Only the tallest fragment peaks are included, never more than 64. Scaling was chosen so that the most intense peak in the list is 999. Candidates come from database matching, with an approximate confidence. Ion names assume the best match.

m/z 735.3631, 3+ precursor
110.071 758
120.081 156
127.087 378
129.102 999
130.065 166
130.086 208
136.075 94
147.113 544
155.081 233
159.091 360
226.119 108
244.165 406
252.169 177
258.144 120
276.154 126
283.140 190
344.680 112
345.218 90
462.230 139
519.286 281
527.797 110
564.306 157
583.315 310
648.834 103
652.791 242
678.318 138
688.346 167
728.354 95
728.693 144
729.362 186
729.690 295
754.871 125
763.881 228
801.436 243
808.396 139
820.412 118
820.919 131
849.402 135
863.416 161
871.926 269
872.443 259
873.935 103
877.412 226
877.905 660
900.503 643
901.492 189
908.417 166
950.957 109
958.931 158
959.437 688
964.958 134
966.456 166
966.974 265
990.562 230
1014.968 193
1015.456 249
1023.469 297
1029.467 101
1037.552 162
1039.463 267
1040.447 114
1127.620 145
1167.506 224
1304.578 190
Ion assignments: 110.071 imm H | 120.081 imm F | 129.102 y1-H2O | 130.086 y1-NH3 | 147.113 y1 | 159.091 imm W | 258.144 y2-H2O | 276.154 y2 | 344.680 b5²⁺ | 462.230 y3 | 519.286 b8²⁺ | 583.315 b9²⁺ | 648.834 b10²⁺ | 652.791 y10²⁺ | 678.318 y5 | 688.346 b5 | 729.362 precursor-H2O³⁺ | 729.690 precursor-NH3³⁺ | 754.871 b12-H2O²⁺ | 763.881 b12²⁺ | 801.436 b6 | 820.412 b13²⁺ | 820.919 b13²⁺ 13C | 863.416 b14-NH3²⁺ | 871.926 b14²⁺ | 900.503 b7 | 908.417 y7 | 964.958 b15²⁺ | 1037.552 b8 | 1039.463 y8 | 1167.506 y9 | 1304.578 y10
Best match: QRFQQLVHQMTELCWEK
Confidence: confident
Next best: none
Modified residues: none | Elemental formula: C97H150N28O27S2 | Precursor mass error: +0.4 ppm | Explained intensity: 55% | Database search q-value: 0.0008

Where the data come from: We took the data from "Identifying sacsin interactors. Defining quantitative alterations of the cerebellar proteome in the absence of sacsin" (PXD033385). Species in the dataset: Homo sapiens and Mus musculus. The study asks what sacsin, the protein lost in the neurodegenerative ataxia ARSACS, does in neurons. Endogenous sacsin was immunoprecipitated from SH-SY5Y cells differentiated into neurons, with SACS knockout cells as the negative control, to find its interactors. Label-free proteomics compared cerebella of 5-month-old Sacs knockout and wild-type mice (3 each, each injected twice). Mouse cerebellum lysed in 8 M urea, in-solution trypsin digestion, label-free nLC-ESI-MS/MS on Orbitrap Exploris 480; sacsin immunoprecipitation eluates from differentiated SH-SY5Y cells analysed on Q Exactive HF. Conditions of this sample: strain: C57BL/6; material: cerebellum; genotype: wild type; extract: whole tissue lysate (8 M urea); method: Orbitrap Exploris 480. The proteins were cleaved with trypsin. Fragmentation mode: HCD.